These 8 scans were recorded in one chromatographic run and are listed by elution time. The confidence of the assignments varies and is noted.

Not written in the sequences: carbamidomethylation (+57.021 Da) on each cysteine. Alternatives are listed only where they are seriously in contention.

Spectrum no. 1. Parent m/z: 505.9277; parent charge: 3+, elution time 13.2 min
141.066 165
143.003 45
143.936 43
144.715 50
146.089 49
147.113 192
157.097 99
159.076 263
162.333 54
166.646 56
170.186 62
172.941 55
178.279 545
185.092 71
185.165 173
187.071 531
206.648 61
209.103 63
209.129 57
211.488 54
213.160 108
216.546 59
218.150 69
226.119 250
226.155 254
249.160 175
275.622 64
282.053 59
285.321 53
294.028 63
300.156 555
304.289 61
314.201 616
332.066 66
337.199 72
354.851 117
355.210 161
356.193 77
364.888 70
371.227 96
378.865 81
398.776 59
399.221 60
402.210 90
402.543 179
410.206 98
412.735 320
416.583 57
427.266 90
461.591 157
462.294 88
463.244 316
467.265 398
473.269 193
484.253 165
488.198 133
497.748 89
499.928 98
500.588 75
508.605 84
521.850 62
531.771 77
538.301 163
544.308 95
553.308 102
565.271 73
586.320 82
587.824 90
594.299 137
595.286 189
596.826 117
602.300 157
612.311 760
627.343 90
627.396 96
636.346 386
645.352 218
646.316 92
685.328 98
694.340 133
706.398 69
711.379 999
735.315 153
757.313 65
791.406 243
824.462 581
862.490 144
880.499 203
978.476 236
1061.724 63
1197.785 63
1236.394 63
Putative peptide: KPSPQPSS(+79.97)PRQVK, fairly high or KPSPQPS(+79.97)SPRQVK, very low
Too few site-determining ions to place the modification firmly.
Modified residues: phosphorylation on S8
Fragment matches (best match): y5++ (314.20), b12-H3PO4++ (636.35), b2 (226.16), b8-H3PO4 (791.41), y8 (978.48), y12-H3PO4++ (645.35), y8-H3PO4 (880.50), precursor-H3PO4+++ (473.27), y1 (147.11), b5 (538.30), y10++ (602.30), y12++ (694.34), y11-H3PO4++ (596.83), y10-H3PO4++ (553.31), b3++ (157.10), int(PSPQ) (410.21), precursor-H2O+++ (499.93), b12++ (685.33), y5 (627.40), b2-NH3 (209.13)

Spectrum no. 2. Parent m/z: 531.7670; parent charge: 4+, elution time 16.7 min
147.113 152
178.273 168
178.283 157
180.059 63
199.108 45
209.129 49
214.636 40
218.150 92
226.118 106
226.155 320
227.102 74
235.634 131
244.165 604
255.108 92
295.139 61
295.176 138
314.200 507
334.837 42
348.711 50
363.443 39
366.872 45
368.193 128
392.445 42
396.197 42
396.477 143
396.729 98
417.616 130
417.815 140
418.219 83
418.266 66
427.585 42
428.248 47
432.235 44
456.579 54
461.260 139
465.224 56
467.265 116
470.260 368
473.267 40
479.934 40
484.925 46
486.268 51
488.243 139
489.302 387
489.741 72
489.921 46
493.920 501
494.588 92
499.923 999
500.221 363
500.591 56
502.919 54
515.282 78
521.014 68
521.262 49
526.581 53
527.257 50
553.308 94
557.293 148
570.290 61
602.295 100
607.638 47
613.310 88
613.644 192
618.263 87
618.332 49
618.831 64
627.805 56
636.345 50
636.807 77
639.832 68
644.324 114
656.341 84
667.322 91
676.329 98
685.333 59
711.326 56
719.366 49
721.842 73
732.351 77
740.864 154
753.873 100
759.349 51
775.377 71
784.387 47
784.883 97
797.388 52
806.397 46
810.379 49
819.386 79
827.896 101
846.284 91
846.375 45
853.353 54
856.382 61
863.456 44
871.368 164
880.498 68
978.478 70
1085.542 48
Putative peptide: no confident match

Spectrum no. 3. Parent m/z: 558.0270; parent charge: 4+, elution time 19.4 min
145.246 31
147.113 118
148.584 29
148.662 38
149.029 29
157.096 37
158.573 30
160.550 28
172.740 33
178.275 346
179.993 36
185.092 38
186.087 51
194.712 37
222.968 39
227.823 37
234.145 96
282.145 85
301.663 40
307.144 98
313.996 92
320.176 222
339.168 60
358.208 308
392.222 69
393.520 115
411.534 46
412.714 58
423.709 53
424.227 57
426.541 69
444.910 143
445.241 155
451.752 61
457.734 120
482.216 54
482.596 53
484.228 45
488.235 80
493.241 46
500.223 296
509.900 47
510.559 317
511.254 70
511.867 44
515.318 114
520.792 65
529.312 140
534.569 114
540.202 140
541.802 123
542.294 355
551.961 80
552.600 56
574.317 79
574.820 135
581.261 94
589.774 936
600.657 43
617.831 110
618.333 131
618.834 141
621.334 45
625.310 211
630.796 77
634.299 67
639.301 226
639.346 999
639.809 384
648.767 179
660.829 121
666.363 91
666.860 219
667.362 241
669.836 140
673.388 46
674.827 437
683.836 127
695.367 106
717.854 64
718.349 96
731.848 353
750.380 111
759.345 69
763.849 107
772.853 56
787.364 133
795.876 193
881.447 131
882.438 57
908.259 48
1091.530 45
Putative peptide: (+43.01)-NRADHRSSPNVANQPPSPGGK, medium
Fragment matches: y7 (639.35), b10++ (589.77), b12++ (674.83), y6 (542.29), b13++ (731.85), y4 (358.21), b4 (500.22), y7++ (320.18), b14++ (795.88), y5 (445.24), b14-NH3++ (787.36), y9 (881.45), y1 (147.11), b10+++ (393.52), y8-NH3 (750.38), b10-NH3++ (581.26), int(PPS) (282.15), b13+++ (488.24), b11-NH3++ (630.80), b11+++ (426.54), int(PSPG) (339.17), b4-H2O (482.22), int(AN) (186.09), int(PPSPGG) (493.24), y7-H2O (621.33), b8++ (484.23), int(SP) (185.09), int(SP-CO) (157.10)

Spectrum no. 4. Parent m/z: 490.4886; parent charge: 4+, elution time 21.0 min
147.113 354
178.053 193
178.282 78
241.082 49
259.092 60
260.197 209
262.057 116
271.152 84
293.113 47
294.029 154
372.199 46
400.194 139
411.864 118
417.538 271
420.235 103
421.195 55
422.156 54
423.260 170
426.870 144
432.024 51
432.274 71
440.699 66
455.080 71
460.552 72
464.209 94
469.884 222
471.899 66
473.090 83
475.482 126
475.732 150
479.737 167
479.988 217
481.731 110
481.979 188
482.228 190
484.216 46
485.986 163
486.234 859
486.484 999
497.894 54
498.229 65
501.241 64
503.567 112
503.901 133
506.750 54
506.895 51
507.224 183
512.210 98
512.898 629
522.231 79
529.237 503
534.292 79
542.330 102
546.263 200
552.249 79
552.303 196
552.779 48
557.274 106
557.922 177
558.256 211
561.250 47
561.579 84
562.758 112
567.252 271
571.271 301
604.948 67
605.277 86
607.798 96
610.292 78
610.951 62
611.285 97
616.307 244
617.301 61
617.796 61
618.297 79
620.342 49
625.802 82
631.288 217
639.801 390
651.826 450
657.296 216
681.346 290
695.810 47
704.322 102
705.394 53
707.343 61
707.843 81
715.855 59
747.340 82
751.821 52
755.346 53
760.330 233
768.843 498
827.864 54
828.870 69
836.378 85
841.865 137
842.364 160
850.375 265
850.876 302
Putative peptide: (+43.01)-AREEQAQREHEEYLK, medium
Fragment matches: precursor-NH3++++ isotope (486.48), precursor-NH3++++ (486.23), b12+++ (512.90), b4 (529.24), b12++ (768.84), y10++ (651.83), b10++ (639.80), y1 (147.11), b13++ isotope (850.88), b9++ (571.27), y5 (681.35), b13+++ (567.25), b13++ (850.38), y9++ (616.31), b12-NH3++ (760.33), b11+++ (469.88), b10-NH3++ (631.29), b5 (657.30), y2 (260.20), y4 (552.30), y3 (423.26), precursor-H2O++++ (485.99), b13-NH3++ isotope (842.36), b10+++ (426.87), b3 (400.19), b13-NH3++ (841.87), b9-NH3++ (562.76), b11++ (704.32), b4-NH3 (512.21), y9-NH3++ (607.80), b14+++ isotope (605.28), y13-NH3++ (836.38), b2 (271.15), y11-NH3++ isotope (707.84), int(REHE) (552.25), y4-H2O (534.29), b14+++ (604.95), a4 (501.24), y11-NH3++ (707.34), int(EE) (259.09), y11++ (715.86), int(EEY) (422.16), b8++ (506.75), int(EE-H2O) (241.08), int(EY) (293.11), b11-NH3++ (695.81), a3 (372.20)

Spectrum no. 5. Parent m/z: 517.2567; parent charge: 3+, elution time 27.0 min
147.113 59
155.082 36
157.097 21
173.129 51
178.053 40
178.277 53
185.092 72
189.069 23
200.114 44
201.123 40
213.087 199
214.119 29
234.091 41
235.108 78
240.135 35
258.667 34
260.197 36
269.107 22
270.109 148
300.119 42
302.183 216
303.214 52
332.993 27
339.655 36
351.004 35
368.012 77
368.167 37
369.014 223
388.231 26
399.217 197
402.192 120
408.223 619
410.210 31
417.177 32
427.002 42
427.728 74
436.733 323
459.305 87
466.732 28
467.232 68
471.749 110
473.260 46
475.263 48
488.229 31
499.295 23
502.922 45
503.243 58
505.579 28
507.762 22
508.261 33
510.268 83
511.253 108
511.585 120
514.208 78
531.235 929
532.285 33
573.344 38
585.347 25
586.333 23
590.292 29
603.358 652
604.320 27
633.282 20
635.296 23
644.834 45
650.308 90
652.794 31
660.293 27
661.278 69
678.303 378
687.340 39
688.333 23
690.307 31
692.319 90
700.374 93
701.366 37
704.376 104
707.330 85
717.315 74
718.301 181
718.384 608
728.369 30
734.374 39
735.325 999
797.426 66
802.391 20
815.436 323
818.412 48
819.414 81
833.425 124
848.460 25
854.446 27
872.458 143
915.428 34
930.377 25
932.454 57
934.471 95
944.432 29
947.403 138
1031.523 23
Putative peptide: (+43.01)-RMAEFGPDSGGRVK, fairly high
Modified residues: carbamylation on the N-terminus
Fragment matches: b6 (735.33), b4 (531.24), y6 (603.36), y8++ (408.22), y7 (718.38), b5 (678.30), y8 (815.44), y9++ (436.73), y6++ (302.18), int(PD) (213.09), y8-H2O++ (399.22), b6-NH3 (718.30), int(GPD) (270.11), y9 (872.46), b8 (947.40), precursor-NH3+++ (511.59), b3 (402.19), precursor-H2O+++ (511.25), y7-H2O (700.37), a5 (650.31), y4 (459.31), a6 (707.33), y10++ (510.27), b4-NH3 (514.21), y9-H2O++ (427.73), b6-H2O (717.32), int(PD-CO) (185.09), b5-NH3 (661.28), y8-H2O (797.43), y1 (147.11), a4 (503.24), b1 (200.11), int(PDS) (300.12), b6++ (368.17), b5++ (339.66), int(GP) (155.08), y5++ (258.67), int(FGPD) (417.18), b12++ (652.79), y9-H2O (854.45), b5-H2O (660.29), y6-H2O (585.35), b8-NH3 (930.38), y6-NH3 (586.33), y5-NH3 (499.30)

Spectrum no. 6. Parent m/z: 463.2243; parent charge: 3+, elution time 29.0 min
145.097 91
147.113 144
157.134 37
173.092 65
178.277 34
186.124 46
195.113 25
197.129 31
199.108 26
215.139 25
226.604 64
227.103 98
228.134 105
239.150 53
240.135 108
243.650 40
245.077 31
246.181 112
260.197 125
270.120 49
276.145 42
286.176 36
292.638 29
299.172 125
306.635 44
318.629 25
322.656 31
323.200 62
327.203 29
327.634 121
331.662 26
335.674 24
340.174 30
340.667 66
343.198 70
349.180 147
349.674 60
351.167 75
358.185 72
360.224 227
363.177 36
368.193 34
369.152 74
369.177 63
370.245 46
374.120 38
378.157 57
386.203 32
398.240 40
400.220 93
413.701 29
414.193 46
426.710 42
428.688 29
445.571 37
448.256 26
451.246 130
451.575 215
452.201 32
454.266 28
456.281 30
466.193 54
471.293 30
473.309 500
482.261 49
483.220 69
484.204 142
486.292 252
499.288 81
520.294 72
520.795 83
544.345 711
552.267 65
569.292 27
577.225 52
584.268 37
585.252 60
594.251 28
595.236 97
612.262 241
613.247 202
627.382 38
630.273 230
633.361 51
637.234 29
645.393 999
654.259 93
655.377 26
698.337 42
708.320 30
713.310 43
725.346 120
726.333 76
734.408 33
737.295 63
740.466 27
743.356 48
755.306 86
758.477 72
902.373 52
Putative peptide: (+43.01)-RHDSDTFPELK, medium
Fragment matches: y4 (486.29), y1 (147.11), y2 (260.20), b5++ (327.63), b5 (654.26), b6 (755.31), b6-H2O++ (369.15), b3++ (226.60), b6-H2O (737.30), b6++ (378.16), b7 (902.37), y5 (633.36), b4++ (270.12), y4++ (243.65), y6 (734.41), b3 (452.20), b5-NH3 (637.23), b5-H2O++ (318.63)

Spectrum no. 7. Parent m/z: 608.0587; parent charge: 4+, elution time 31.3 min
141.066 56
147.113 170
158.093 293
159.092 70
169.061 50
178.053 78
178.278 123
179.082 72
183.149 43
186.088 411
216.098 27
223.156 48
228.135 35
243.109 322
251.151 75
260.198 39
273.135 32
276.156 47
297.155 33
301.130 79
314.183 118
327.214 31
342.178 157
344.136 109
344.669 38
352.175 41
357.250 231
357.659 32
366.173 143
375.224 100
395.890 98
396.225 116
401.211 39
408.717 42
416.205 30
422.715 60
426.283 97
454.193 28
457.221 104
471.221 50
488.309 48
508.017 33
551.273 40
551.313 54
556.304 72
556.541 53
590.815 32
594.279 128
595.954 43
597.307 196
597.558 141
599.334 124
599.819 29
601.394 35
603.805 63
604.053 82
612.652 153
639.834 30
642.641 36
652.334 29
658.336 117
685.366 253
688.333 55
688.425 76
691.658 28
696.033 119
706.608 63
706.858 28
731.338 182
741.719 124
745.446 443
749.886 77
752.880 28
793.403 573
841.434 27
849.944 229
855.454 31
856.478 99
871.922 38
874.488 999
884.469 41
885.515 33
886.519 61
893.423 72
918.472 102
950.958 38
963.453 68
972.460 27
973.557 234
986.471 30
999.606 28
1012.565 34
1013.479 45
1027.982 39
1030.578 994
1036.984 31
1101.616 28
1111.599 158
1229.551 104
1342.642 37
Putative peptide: (+43.01)-YHIHHISEPTRQENWTPLK, medium
Fragment matches: y13++ (793.40), y11++ (685.37), y3 (357.25), y14++ (849.94), b5 (731.34), y1 (147.11), y15+++ (612.65), b5++ (366.17), b4 (594.28), y18+++ (741.72), y17+++ (696.03), y5-NH3++ (314.18), y16+++ (658.34), b2 (344.14), b3 (457.22), y15++ (918.47), precursor-NH3++++ isotope (604.05), y12++ (749.89), a1 (179.08), b14++ (893.42), imm. W (159.09), precursor-NH3++++ (603.81), b6++ (422.72), y18++++ (556.54), b14+++ (595.95), b16-H2O++ (1027.98), y2 (260.20), b16++ (1036.98), b15++ (986.47), b16+++ (691.66), y14-NH3++ (841.43)

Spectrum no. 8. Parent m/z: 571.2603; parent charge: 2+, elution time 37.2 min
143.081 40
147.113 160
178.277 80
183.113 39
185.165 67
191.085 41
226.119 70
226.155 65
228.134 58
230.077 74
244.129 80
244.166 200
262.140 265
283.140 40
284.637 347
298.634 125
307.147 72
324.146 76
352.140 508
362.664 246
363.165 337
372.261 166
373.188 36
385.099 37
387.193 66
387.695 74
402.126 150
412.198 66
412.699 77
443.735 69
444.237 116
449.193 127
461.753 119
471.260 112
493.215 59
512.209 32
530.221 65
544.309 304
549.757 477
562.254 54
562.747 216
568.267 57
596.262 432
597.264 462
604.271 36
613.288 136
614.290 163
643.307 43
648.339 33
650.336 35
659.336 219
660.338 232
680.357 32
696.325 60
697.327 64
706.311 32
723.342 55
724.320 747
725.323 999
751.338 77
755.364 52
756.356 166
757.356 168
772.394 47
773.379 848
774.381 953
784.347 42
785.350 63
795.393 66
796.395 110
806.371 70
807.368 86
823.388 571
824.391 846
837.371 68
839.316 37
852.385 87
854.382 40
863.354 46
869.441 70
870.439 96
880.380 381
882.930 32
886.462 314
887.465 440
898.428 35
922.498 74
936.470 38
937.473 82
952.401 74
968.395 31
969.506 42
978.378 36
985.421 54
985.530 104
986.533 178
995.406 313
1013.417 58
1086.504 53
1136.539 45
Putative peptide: (+43.01)-LMRCFEDK, low
Fragment matches: b6 (880.38), b7 (995.41), y2 (262.14), precursor-NH3++ (562.75), y1 (147.11), b3 (444.24), a6 (852.39), y2-H2O (244.13), b5 (751.34), y7++ (493.22), a5 (723.34), precursor-H2O++ (562.25), y7 (985.42), b6-NH3 (863.35), y6 (854.38), b4 (604.27), b7-NH3 (978.38), y7-NH3 (968.40)

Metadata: Species in the dataset: Homo sapiens and Mus musculus. PAC digest on HILIC beads (KingFisher) with trypsin; nanoLC on 25 cm Aurora C18 column, 70 min gradient; Orbitrap Fusion Lumos, DIA mode (45 windows). Sample details: genotype: JMJD5 wild type. The digest was prepared with trypsin. How were the spectra acquired? On Orbitrap Fusion Lumos, using HCD.